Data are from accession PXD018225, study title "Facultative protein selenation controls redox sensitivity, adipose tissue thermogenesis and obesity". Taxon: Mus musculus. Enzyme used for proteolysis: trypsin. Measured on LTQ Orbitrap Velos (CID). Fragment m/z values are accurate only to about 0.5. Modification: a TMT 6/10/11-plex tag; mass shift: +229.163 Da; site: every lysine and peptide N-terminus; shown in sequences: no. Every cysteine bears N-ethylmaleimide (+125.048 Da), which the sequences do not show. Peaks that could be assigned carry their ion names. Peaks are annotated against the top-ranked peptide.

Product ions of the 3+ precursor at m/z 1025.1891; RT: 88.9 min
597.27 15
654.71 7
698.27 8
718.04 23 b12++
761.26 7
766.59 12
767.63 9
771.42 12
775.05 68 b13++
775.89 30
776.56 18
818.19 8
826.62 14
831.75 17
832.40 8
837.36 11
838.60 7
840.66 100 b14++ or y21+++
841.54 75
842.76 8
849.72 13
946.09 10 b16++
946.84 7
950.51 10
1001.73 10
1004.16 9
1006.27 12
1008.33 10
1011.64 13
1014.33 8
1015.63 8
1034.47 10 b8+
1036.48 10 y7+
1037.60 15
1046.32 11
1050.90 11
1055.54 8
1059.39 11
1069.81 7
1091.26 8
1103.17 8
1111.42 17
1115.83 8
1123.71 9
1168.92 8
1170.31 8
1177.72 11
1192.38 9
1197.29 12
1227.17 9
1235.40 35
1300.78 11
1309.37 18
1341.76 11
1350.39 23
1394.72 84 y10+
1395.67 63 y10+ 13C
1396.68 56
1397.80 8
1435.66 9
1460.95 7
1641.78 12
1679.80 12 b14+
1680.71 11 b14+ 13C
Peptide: VEPVGHADTGLENMPNFSLDDMVK, high, 90%
Mods: only the fixed ones
Theoretical neutral mass: 3072.5302 Da
Mass error: +5.0 ppm
Explained intensity: 35%
Bonds covered: 6 of 23
Protein: Partitioning defective 3 homolog (Pard3, Q99NH2)
Location: 250-273
Protein's organism: Mus musculus
Observed mass: 3072.545 Da
Order not shown by the fragments: V1-D8, T9-E12, P15-N16, S18-K24